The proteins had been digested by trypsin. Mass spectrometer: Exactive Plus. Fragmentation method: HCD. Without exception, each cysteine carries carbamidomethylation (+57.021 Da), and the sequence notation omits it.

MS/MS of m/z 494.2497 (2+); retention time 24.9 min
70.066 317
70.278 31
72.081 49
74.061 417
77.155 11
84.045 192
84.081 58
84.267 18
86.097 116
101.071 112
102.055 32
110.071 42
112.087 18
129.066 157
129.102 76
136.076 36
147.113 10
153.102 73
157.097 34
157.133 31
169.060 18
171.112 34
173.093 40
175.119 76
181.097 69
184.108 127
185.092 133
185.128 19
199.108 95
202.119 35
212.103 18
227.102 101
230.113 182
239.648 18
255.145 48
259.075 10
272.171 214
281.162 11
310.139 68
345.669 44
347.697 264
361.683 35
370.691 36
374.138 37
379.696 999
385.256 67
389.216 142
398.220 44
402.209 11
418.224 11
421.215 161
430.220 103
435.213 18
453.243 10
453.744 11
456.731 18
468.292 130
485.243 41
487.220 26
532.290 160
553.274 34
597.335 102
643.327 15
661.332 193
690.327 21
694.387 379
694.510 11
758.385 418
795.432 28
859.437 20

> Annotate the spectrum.
379.70 = y6++ | 758.39 = y6 | 74.06 = imm. T | 694.39 = y6-CH4SO | 70.07 = imm. P | 347.70 = y6-CH4SO++ | 272.17 = y2 | 661.33 = y5 | 84.05 = imm. E-H2O | 230.11 = b3 | 421.22 = y7-H2O++ | 532.29 = y4 | 129.07 = b2 | 468.29 = y4-CH4SO | 86.10 = imm. L/I | 101.07 = a2 | 430.22 = y7++ | 597.34 = y5-CH4SO | 227.10 = int PE | 199.11 = int TP | 175.12 = y1 | 181.10 = int TP-H2O | 385.26 = y3 | 255.15 = y2-NH3 | 398.22 = y7-CH4SO++ | 485.24 = precursor-H2O++ | 173.09 = int AT | 374.14 = int PEM[Oxidation] | 370.69 = y6-H2O++ | 202.12 = a3 | 171.11 = int TP-CO | 102.06 = imm. E | 795.43 = y7-CH4SO | 487.22 = int PEM[Oxidation]I | 859.44 = y7 | 112.09 = imm. R-NH3 | 212.10 = b3-H2O | 456.73 = y8-H2O++ | 643.33 = y5-H2O

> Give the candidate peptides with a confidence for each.
GATPEM[Oxidation]IPR
Conf.: 0.99

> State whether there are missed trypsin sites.
Missed sites: 0.

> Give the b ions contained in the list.
b2 and b3.